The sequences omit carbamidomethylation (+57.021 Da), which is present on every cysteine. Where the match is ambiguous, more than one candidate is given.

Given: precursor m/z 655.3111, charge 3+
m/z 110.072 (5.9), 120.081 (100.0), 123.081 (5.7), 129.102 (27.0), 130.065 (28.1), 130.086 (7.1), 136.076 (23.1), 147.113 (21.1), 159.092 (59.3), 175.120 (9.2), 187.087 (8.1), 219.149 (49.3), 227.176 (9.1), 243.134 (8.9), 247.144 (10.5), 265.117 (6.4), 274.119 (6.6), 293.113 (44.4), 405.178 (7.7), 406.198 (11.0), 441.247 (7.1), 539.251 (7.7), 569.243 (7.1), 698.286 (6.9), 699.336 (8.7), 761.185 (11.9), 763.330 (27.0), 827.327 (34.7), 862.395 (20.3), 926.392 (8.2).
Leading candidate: FVYELLSWVEEM[Oxidation]QM[Oxidation]K (high)
Precursor error: +0.4 ppm | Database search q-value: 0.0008 | Protein's organism: Homo sapiens | Measured neutral mass: 1962.911 Da | Order taken from the database: F1-V2, Y3-E4, L5-W8, M12-M14
Peak identities:
120.081 immonium F
129.102 y1-H2O
130.086 y1-NH3
136.076 immonium Y
147.113 y1
159.092 immonium W
219.149 a2
227.176 int. LL
243.134 int. EL
247.144 b2
265.117 int. YE-CO
274.119 int. SW
293.113 int. YE
405.178 y3-NH3
406.198 int. YEL
539.251 b4
569.243 y4
698.286 y5
763.330 y6-CH4SO
827.327 y6
862.395 y7-CH4SO
926.392 y7

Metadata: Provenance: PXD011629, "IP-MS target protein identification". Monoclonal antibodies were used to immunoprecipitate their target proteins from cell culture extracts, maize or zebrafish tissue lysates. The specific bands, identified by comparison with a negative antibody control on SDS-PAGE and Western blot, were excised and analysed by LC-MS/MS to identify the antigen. Recorded for this sample: material: SDS-PAGE gel band of immunoprecipitate; treatment: immunoprecipitation with monoclonal antibody; extract: antibody pull-down, in-gel digest. Digestion enzyme: trypsin. Fragmentation technique: HCD.